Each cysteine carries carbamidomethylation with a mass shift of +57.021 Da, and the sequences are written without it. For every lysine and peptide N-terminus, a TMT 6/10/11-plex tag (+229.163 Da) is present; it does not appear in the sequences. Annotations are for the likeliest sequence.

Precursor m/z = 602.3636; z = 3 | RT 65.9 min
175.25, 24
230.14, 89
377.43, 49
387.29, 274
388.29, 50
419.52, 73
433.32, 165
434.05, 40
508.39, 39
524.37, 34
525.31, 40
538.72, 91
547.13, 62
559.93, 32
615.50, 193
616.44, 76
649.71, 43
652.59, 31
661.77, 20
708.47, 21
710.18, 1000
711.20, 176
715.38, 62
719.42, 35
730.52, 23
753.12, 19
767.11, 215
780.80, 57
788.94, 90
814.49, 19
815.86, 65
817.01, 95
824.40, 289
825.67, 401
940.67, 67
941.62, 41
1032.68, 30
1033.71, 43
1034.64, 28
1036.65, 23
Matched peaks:
y1	175.25
b1	377.43
y3	387.29
y3 isotope	388.29
b3++	433.32
b2	508.39
b5++	538.72
y5	615.50
y5 isotope	616.44
y9++	649.71
b7++	652.59
b8++	710.18
y6	730.52
y8	940.67
y8 isotope	941.62
ID: FMKPLDIDLVR 99%
Mods: only the fixed ones
Calculated mass: 1804.0687 Da
Matched intensity: 51%
Bond coverage: 8 of 10
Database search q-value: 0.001
Protein match: 1-deoxy-D-xylulose-5-phosphate synthase (PECAL_5P18390, A0A8J2SUK2)
Position in protein: 634-644
Organism: Pelagomonas calceolata
Residues the ladder does not order: P4-L5, L9-V10

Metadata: Sampled organism(s): Pelagomonas calceolata. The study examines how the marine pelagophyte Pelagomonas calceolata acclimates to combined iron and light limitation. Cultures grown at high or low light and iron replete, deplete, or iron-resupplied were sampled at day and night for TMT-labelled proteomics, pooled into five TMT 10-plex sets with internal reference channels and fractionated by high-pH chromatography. Experimental condition: strain: CCMP1756; material: cells; medium: Aquil synthetic seawater; mixed conditions: iron replete, deplete and resupply at high and low light, day and night, plus pooled reference; fraction: 10. Digest: trypsin. Measured on LTQ Orbitrap Velos (CID). Low-resolution MS/MS; allow 0.5 m/z on fragment masses.